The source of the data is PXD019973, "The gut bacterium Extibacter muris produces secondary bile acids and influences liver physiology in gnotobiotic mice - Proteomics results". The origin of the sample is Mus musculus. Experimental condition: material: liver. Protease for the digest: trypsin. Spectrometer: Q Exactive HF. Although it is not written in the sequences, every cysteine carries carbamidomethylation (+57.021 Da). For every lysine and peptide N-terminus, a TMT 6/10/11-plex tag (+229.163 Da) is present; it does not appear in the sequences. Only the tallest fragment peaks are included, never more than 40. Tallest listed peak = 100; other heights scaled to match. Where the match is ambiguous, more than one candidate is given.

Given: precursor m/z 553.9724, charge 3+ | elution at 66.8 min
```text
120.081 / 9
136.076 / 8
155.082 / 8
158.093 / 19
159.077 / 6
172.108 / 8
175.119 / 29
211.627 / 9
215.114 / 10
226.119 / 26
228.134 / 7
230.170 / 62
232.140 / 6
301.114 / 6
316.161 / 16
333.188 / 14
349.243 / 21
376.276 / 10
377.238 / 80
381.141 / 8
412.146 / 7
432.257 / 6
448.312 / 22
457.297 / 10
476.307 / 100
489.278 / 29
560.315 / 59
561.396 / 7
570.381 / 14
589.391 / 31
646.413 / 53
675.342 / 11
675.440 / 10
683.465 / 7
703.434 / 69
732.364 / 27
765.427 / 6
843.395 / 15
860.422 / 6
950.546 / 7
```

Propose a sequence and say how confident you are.
FVIGGPQGDAGVTGR
Match probability: 99%

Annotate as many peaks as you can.
120.081,imm(F)
155.082,GP internal
158.093,y1-NH3
159.077,TG internal
175.119,y1
215.114,y2-NH3
226.119,PQ internal
228.134,IGG internal
230.170,whole tag
232.140,y2
301.114,QGD internal
316.161,y3-NH3
333.188,y3
349.243,a1
377.238,b1
432.257,y4
448.312,a2
476.307,b2
489.278,y5
560.315,y6
561.396,a3
589.391,b3
646.413,b4
675.342,y7
675.440,a5
703.434,b5
732.364,y8
843.395,y9-NH3
860.422,y9

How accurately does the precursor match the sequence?
The calculated m/z comes out at 553.9720, for an error of +0.6 ppm.

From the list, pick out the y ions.
y1, y2, y3, y4, y5, y6, y7, y8 and y9.

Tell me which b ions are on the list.
b1, b2, b3, b4 and b5.

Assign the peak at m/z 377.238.
m/z 377.238 corresponds to b1, i.e. the first residue (F), charge 1+.